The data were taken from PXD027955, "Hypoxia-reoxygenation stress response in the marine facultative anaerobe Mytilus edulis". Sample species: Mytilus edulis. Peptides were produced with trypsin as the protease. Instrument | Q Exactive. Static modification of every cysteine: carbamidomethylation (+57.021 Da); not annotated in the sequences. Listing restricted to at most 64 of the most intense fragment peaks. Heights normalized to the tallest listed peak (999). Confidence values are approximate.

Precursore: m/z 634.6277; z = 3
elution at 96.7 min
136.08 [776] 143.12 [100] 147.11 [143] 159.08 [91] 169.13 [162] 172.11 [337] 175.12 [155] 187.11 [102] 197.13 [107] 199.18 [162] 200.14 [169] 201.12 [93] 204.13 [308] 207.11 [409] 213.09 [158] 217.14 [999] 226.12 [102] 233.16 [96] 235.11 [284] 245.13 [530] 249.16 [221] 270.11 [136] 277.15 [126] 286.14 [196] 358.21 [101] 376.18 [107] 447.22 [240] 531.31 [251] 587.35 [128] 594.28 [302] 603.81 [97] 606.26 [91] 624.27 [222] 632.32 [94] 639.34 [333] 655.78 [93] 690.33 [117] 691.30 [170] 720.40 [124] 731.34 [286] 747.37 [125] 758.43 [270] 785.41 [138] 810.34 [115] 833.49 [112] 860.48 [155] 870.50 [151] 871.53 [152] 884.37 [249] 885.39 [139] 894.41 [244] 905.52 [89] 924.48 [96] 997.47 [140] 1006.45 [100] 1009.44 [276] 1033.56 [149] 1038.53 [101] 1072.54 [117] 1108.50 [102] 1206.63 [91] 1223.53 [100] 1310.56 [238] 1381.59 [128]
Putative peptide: MLIYASDVDYHFAGDGK, 99%
Elemental formula: C86H124N20O27S | Theoretical neutral mass: 1900.8665 Da | Cleavages seen: 14 of 16 | Protein match: Integrin beta (MEDL_52080, A0A8S3UF43) | Protein positions: 1-17
Ions assigned:
mz,ion
217.14,a2
136.08,Y immonium
245.13,b2
207.11,YA-CO internal
204.13,y2
594.28,y6
731.34,y7
235.11,YA internal
1009.44,y9
894.41,y8
447.22,y5
1310.56,y12
249.16,IY-CO internal
691.30,y13++
147.11,y1
1381.59,y13
277.15,IY internal
376.18,y4
187.11,y2-NH3
1108.50,y10
358.21,b3
1223.53,y11
655.78,y12++
159.08,AS internal